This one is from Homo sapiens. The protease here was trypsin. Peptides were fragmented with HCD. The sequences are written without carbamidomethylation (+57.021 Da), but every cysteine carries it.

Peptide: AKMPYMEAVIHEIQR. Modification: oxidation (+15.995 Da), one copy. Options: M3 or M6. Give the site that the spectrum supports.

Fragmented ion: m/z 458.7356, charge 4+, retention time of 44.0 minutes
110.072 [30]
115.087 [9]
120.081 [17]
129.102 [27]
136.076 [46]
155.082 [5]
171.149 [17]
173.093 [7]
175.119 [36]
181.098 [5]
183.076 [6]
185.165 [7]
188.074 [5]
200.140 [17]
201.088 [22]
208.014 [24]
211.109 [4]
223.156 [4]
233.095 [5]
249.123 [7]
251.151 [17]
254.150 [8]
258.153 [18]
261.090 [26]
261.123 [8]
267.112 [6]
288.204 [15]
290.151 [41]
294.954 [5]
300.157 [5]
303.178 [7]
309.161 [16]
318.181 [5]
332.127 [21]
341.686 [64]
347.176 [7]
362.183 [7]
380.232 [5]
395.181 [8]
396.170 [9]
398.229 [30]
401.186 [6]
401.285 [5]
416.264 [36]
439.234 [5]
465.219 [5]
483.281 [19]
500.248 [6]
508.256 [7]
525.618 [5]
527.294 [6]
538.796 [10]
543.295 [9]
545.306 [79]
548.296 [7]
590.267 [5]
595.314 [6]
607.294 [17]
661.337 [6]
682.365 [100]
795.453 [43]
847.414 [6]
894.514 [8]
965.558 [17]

The modification sits at M3, so the peptide is AKM[+15.9949]PYMEAVIHEIQR. The evidence from b3+ at 347.176 and b5+ at 607.294 fits M3 and not M6.

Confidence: very high, 98%
Marked peaks: 175.119 (y1+) | 303.178 (y2+) | 416.264 (y3+) | 545.306 (y4+) | 682.365 (y5+) | 341.686 (y5++) | 795.453 (y6+) | 398.229 (y6++) | 894.514 (y7+) | 965.558 (y8+) | 483.281 (y8++) | 200.140 (b2+) | 347.176 (b3+) | 607.294 (b5+) | 527.294 (y4-H2O+) | 538.796 (y9-H2O++) | 380.232 (b4-CH4SO+) | 543.295 (b5-CH4SO+) | 590.267 (b5-NH3+) | 173.093 (int(EA-CO)) | 183.076 (int(EA-H2O)) | 201.088 (int(EA)) | 223.156 (int(IH-CO)) | 233.095 (int(ME-CO)) | 251.151 (int(IH)) | 261.090 (int(ME)) | 261.123 (int(PY)) | 267.112 (int(HE)) | 300.157 (int(EAV)) | 332.127 (int(MEA)) | 508.256 (int(HEIQ)) | 110.072 (H immonium) | 136.076 (Y immonium)